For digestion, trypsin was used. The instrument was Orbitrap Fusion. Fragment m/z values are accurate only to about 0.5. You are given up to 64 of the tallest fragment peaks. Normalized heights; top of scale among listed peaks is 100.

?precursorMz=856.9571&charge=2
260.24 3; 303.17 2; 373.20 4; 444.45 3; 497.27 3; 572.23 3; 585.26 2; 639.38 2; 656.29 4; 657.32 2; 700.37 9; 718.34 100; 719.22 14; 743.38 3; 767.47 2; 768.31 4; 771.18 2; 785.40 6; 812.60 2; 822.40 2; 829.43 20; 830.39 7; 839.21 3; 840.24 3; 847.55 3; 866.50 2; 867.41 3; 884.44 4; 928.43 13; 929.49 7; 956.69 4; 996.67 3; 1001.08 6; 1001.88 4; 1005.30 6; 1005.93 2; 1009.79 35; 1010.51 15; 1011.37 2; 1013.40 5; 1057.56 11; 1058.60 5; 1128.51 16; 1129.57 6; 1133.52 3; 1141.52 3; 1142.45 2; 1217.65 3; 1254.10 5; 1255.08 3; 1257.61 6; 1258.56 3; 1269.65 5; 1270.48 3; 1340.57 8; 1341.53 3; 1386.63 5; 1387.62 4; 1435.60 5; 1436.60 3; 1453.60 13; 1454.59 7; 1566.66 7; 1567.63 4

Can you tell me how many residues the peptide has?
Length: 15 residues.

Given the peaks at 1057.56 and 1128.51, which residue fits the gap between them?
Gap: 70.95 | Match: alanine (A) | Residue mass: 71.04

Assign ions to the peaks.
y(2) +LK = 260.24, y(3) +I = 373.20, y(5) +QA = 572.23, y(6) +Q = 700.37, y(7) +E = 829.43, y(8) +V = 928.43, y(9) +E = 1057.56, y(10) +A = 1128.51, y(11) +E = 1257.61, y(12) +E = 1386.63, y(13)²⁺ +V = 743.38, b(5) = 585.26, b(6) +A = 656.29, b(7) +E = 785.40, b(8) +V = 884.44, b(9) +E = 1013.40, b(10) +Q = 1141.52, b(11) +Q = 1269.65, b(12) +A = 1340.57, b(13) +I = 1453.60, b(14) +L = 1566.66, b(6)-NH3 = 639.38, b(7)-NH3 = 768.31, b(8)-H2O = 866.50, b(8)-NH3 = 867.41, b(13)-H2O = 1435.60, b(6)+i = 657.32, y(7)+i = 830.39, y(8)+i = 929.49, y(9)+i = 1058.60, y(10)+i = 1129.57, b(10)+i = 1142.45, y(11)+i = 1258.56, b(11)+i = 1270.48, b(12)+i = 1341.53, y(12)+i = 1387.62, b(13)+i = 1454.59, b(14)+i = 1567.63

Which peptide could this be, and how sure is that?
LNVEEAEVEQQAILK (prob. 99%)

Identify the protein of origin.
Lipocalin/cytosolic fatty-acid binding domain-containing protein (KP509_39G013900, A0A8T2PZC0), residues 206 to 220.